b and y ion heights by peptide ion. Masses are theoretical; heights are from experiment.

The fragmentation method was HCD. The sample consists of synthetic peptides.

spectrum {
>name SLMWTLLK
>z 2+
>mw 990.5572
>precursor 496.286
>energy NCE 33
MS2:
147.113(220)(y1)  201.123(509)(b2)  260.197(180)(y2)  373.281(220)(y3)  474.329(330)(y4)  660.408(679)(y5)
791.448(999)(y6)  904.532(40)(y7)
}

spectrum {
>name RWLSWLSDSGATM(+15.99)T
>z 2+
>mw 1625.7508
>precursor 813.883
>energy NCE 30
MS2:
120.066(33)(y1)  267.101(999)(y2)  343.188(130)(b2)  368.149(739)(y3)  439.186(43)(y4)  456.272(434)(b3)
465.253(22)(b7²⁺)  496.207(43)(y5)  522.767(22)(b8²⁺)  543.304(315)(b4)  566.283(33)(b9²⁺)  583.239(87)(y6)
594.793(76)(b10²⁺)  630.312(54)(b11²⁺)  680.836(119)(b12²⁺)  698.266(22)(y7)  729.383(500)(b5)  754.354(33)(b13²⁺)
785.298(76)(y8)  842.467(879)(b6)  898.382(43)(y9)  929.499(271)(b7)  1044.526(630)(b8)  1084.462(22)(y10)
1131.558(261)(b9)  1188.580(337)(b10)  1259.617(673)(b11)  1360.664(413)(b12)
}

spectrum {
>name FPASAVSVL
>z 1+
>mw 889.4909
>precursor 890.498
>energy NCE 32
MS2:
231.170(50)(y2)  245.128(410)(b2)  316.166(509)(b3)  403.198(470)(b4)  474.235(999)(b5)  573.303(809)(b6)
660.335(410)(b7)  743.430(60)(y8)  759.404(150)(b8)
}

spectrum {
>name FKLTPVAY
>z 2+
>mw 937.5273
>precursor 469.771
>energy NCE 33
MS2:
182.081(999)(y1)  253.118(370)(y2)  276.171(80)(b2)  294.181(110)(b5²⁺)  389.255(50)(b3)  449.239(70)(y4)
490.302(140)(b4)  587.355(50)(b5)  686.424(140)(b6)  757.461(90)(b7)
}

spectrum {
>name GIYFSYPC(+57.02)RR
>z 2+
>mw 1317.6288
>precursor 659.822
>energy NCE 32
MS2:
171.113(354)(b2)  175.119(698)(y1)  331.220(64)(y2)  334.176(806)(b3)  376.187(193)(y5²⁺)  419.703(140)(y6²⁺)
481.245(64)(b4)  491.251(21)(y3)  493.237(354)(y7²⁺)  568.277(75)(b5)  574.769(999)(y8²⁺)  588.303(322)(y4)
631.311(129)(y9²⁺)  731.340(43)(b6)  751.367(107)(y5)  838.399(204)(y6)  985.467(150)(y7)  1144.524(193)(b9)
1148.531(75)(y8)
}

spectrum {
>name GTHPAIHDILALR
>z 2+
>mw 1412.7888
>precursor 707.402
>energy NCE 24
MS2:
175.119(80)(y1)  288.203(10)(y2)  296.135(639)(b3)  359.240(20)(y3)  393.188(10)(b4)  464.225(60)(b5)
472.324(20)(y4)  559.838(430)(y10²⁺)  563.804(20)(b11²⁺)  577.309(130)(b6)  585.408(100)(y5)  620.346(10)(b12²⁺)
628.367(420)(y11²⁺)  700.435(60)(y6)  714.368(30)(b7)  829.395(80)(b8)  837.494(240)(y7)  942.479(10)(b9)
950.578(70)(y8)  1021.615(70)(y9)  1118.668(999)(y10)  1126.600(20)(b11)  1239.684(20)(b12)
}

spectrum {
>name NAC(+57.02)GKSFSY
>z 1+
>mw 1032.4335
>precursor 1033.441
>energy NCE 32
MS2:
186.087(340)(b2)  269.113(110)(y2)  346.118(819)(b3)  403.139(340)(b4)  531.234(330)(b5)  618.266(999)(b6)
631.309(370)(y5)  688.330(440)(y6)  765.335(330)(b7)  848.361(380)(y7)  852.367(180)(b8)  919.398(80)(y8)
}

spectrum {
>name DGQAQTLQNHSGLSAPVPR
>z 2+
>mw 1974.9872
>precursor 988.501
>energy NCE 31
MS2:
272.172(562)(y2)  301.114(437)(b3)  372.151(375)(b4)  468.293(687)(y4)  500.210(125)(b5)  539.330(375)(y5)
601.258(250)(b6)  626.362(500)(y6)  688.376(125)(y13²⁺)  714.342(125)(b7)  738.900(437)(y14²⁺)  739.446(125)(y7)
796.468(500)(y8)  802.929(250)(y15²⁺)  838.447(562)(y16²⁺)  883.500(937)(y9)  930.987(687)(y18²⁺)  956.443(62)(b9)
1020.559(749)(y10)  1093.502(187)(b10)  1134.601(999)(y11)  1180.534(125)(b11)  1262.660(874)(y12)  1350.640(125)(b13)
1375.744(562)(y13)  1476.792(500)(y14)  1508.709(125)(b15)  1604.850(125)(y15)  1704.830(125)(b17)
}

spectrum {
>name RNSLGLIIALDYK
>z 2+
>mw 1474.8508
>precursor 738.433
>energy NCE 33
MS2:
147.113(370)(y1)  271.151(10)(b2)  310.176(999)(y2)  321.190(20)(b6²⁺)  358.183(10)(b3)  377.732(130)(b7²⁺)
425.203(260)(y3)  434.274(180)(b8²⁺)  469.793(130)(b9²⁺)  471.267(40)(b4)  526.335(20)(b10²⁺)  528.289(30)(b5)
538.287(130)(y4)  609.324(200)(y5)  641.373(220)(b6)  722.408(90)(y6)  754.457(539)(b7)  835.492(20)(y7)
867.541(250)(b8)  938.578(310)(b9)  1005.598(10)(y9)  1051.662(140)(b10)  1166.689(949)(b11)  1329.753(110)(b12)
}

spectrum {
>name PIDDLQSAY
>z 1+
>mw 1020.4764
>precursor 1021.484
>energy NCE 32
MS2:
182.081(50)(y1)  211.144(150)(b2)  326.171(290)(b3)  441.198(999)(b4)  554.282(230)(b5)  682.341(220)(b6)
769.373(80)(b7)
}

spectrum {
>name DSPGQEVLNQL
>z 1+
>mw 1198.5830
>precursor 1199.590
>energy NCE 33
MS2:
260.160(270)(y2)  300.119(40)(b3)  357.140(60)(b4)  374.203(240)(y3)  485.199(310)(b5)  487.287(110)(y4)
586.356(70)(y5)  614.242(949)(b6)  713.310(999)(b7)  826.394(519)(b8)  940.437(190)(b9)  997.531(529)(y9)
1068.496(110)(b10)
}